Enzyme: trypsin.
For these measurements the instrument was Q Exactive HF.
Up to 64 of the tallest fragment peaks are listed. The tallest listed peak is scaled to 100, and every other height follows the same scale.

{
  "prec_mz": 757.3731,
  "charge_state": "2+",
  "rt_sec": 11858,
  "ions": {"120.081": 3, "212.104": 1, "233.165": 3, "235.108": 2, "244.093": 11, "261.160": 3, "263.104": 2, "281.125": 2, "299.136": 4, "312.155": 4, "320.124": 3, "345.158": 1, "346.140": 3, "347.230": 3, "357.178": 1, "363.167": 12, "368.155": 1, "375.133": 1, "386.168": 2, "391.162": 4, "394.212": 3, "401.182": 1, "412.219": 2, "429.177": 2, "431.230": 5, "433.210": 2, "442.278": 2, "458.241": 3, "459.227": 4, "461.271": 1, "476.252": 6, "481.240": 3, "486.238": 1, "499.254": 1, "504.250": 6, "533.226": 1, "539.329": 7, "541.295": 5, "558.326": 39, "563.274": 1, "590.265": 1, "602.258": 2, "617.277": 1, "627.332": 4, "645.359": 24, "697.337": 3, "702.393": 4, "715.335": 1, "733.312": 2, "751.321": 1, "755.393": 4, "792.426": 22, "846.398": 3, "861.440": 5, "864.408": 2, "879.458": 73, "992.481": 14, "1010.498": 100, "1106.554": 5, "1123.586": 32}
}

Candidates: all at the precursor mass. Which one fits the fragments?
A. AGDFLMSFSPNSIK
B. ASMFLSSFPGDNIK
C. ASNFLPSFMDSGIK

A, that is, AGDFLMSFSPNSIK. Matched b and y ions: 11 for A, 0 for B and 1 for C.

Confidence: confident
Fragment matches: immonium F at 120.081; PN internal at 212.104; FL-CO internal at 233.165; SF internal at 235.108; b3 at 244.093; FL internal at 261.160; DF internal at 263.104; SPN-H2O internal at 281.125; SPN internal at 299.136; GDF internal at 320.124; y3 at 347.230; a4 at 363.167; SPNS internal at 386.168; b4 at 391.162; PNSI internal at 412.219; y8-H2O(2+) at 431.230; GDFL internal at 433.210; y4 at 461.271; a5 at 476.252; b5-H2O at 486.238; b5 at 504.250; y5-NH3 at 541.295; y5 at 558.326; b6-H2O at 617.277; y6 at 645.359; y7 at 792.426; y8-H2O at 861.440; y8 at 879.458; y9-H2O at 992.481; y9 at 1010.498; y10-NH3 at 1106.554; y10 at 1123.586